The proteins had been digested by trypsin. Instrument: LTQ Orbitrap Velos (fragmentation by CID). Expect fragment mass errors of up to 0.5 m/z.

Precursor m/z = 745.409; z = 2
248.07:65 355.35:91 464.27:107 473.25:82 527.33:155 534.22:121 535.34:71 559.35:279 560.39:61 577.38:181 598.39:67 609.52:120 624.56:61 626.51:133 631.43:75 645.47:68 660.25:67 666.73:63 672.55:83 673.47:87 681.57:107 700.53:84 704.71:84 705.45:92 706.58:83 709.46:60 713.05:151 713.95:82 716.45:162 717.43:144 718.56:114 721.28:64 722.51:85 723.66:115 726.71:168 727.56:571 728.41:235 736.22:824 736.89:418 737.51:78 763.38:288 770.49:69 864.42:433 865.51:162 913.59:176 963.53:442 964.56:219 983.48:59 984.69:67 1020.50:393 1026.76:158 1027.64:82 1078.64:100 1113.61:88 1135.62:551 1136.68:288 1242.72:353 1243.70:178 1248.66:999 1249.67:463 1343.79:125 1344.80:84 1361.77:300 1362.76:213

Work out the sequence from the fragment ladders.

A neutral mass of 1488.803 Da follows from the precursor at m/z 745.409 with charge 2+.

y ions in order from the C-terminus, measured from water plus a proton (19.018):
y2 248.07: +229.05 = a gap, perhaps D + N, or K/Q + T
y4 464.27: +216.20 = a gap, perhaps C + L/I, or D + T, or E + S
y5 577.38: +113.11 = L/I
y 763.38: +186.00 = a gap, perhaps W, or A + D, or E + G, or S + V
y 864.42: +101.04 = T
y 963.53: +99.11 = V
y 1078.64: +115.11 = D
y 1135.62: +56.98 = G
y 1248.66: +113.04 = L/I
y 1361.77: +113.11 = L/I
Beyond the last y ion, up to the whole peptide (MH+): 128.04 = K/Q

In the b series, reading runs from the N-terminus and begins at a proton (1.007):
b 355.35: +354.34 = an unresolved gap
b 527.33: +171.98 = a gap, perhaps A + T, or D + G
b 626.51: +99.18 = V
b 727.56: +101.05 = T
b 913.59: +186.03 = a gap, perhaps W, or A + D, or E + G, or S + V
b 1026.76: +113.17 = L/I
b 1113.61: +86.85 = S
b 1242.72: +129.11 = E
b 1343.79: +101.07 = T
MH+ less water exceeds the last b ion by 128.01, corresponding to K/Q

Partial sequence: (K/Q)LLGDVT<186.03>LSET(K/Q). L = Leu or Ile.

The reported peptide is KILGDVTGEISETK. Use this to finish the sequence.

186.03 Da is GE, whose residues add up to 186.064.
Its calculated mass is 1488.804 Da, and the precursor gives 1488.803.

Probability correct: 99%
Peaks accounted for: y12 = 1248.66; prec-H2O++ = 736.22; b7 = 727.56; y11 = 1135.62; y12 13C = 1249.67; y9 = 963.53; y8 = 864.42; b12 = 1242.72; y13 = 1361.77; y7 = 763.38; y11 13C = 1136.68; y5-H2O or y11-H2O++ = 559.35; b7 13C = 728.41; y9 13C = 964.56; y13 13C = 1362.76; y5 = 577.38; b12 13C = 1243.70; b9 = 913.59; y8 13C = 865.51; b10 = 1026.76; b5 = 527.33; b6 = 626.51; b13 = 1343.79; b6-NH3 = 609.52; y4 = 464.27; y13++ = 681.57; y10 = 1078.64; b3 = 355.35; b11 = 1113.61; b13 13C = 1344.80; b13++ or y13-H2O++ = 672.55; b10 13C = 1027.64; a6 = 598.39; y2 = 248.07; b7-H2O = 709.46